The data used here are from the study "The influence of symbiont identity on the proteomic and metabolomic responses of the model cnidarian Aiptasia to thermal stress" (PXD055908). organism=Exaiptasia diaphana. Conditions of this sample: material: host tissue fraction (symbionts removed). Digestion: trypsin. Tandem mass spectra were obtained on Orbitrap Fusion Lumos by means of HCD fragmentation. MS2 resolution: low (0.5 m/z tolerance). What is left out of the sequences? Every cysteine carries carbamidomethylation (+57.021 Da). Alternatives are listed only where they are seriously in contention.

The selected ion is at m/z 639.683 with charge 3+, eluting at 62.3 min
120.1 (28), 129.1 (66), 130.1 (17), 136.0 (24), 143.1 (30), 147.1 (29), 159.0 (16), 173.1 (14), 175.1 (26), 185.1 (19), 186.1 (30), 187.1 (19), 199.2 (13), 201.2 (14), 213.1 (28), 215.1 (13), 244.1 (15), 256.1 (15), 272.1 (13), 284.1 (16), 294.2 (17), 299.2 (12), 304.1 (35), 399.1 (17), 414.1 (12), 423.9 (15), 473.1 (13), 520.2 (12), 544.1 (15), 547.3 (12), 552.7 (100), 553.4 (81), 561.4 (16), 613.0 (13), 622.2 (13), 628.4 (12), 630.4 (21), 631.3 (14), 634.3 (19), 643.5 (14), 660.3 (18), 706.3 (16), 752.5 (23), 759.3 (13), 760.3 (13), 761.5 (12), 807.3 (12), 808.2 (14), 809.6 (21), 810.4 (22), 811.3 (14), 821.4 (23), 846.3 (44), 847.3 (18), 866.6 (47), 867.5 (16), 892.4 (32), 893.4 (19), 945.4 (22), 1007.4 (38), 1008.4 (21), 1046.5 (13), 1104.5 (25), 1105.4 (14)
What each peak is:
m/z 175.1: y1
m/z 304.1: y2
m/z 547.3: y4
m/z 660.3: y5
m/z 759.3: y6
m/z 846.3: y7
m/z 423.9: y7^2
m/z 945.4: y8
m/z 1046.5: y9
m/z 752.5: y13^2
m/z 866.6: y15^2
m/z 186.1: b2
m/z 299.2: b3
m/z 414.1: b4
m/z 807.3: b15^2
m/z 847.3: y7 13C
Plausible peptides:
1. GKLDSLEQTVSVLKDER: 99%
Modified residues: none
Chemical formula: C81H141N23O30
Calculated monoisotopic mass: 1916.0215 Da
Bonds covered: 11 of 16
Organism: Exaiptasia diaphana
Precursor neutral mass: 1916.027 Da
Stretches of unproven order: G1-K2, S5-Q8, K14-D15